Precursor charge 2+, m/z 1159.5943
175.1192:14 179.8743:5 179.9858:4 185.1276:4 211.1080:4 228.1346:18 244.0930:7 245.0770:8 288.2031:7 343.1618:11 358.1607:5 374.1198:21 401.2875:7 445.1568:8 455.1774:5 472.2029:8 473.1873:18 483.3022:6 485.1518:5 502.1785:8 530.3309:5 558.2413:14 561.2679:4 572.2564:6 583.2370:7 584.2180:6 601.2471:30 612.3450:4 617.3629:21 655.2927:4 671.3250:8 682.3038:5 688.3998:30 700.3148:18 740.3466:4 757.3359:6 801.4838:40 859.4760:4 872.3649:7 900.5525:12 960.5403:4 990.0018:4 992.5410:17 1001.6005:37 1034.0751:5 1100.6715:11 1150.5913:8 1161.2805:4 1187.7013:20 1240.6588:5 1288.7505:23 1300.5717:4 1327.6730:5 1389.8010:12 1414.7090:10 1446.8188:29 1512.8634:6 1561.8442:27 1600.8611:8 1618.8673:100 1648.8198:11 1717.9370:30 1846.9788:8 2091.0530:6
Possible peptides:
- VQDEEVGDGTTSVTVLASELLR (99%)
Mods: none
Cleavages seen: 20 of 21
Source protein: T-complex protein 1 subunit beta (CCT2, Q9W392)
Location: 90-111
Peak identities:
mz,ion
175.1192,y1
185.1276,internal LA
211.1080,b2-NH3
228.1346,b2
244.0930,internal QD
245.0770,internal DE
288.2031,y2
343.1618,b3
358.1607,internal EEV
374.1198,internal DEE
401.2875,y3
455.1774,b4-NH3
472.2029,b4
473.1873,internal DEEV
502.1785,internal QDEE
530.3309,y4
583.2370,b5-H2O
584.2180,b5-NH3
601.2471,b5
617.3629,y5
682.3038,b6-H2O
688.3998,y6
700.3148,b6
757.3359,b7
801.4838,y7
859.4760,y17²⁺
872.3649,b8
900.5525,y8
1001.6005,y9
1100.6715,y10
1150.5913,precursor-H2O²⁺
1187.7013,y11
1288.7505,y12
1389.8010,y13
1446.8188,y14
1561.8442,y15
1600.8611,y16-H2O
1618.8673,y16
1717.9370,y17
1846.9788,y18
2091.0530,y20

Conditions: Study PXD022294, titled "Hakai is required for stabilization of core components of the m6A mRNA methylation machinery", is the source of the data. Biological source: Drosophila melanogaster. Sample conditions: strain: S2R+; material: cells; silac mix: Hakai knockdown (heavy) vs lacZ control knockdown (light), forward. Protease used: trypsin. Spectra from Q Exactive Plus, fragmentation method HCD.